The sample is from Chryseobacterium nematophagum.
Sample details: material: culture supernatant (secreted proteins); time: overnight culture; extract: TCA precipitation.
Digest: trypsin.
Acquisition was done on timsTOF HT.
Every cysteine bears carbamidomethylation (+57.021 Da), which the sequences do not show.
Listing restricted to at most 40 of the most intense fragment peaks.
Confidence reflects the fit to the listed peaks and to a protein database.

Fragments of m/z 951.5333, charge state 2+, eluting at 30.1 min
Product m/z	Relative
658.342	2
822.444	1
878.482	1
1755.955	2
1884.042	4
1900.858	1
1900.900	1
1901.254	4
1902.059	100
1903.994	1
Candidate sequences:
  IEATKDTTNNALKIEIK (0.60)
  other (0.40)
Observed mass: 1901.052 Da
Ion assignments:
1902.059	precursor
1755.955	b16
658.342	b6
878.482	b16++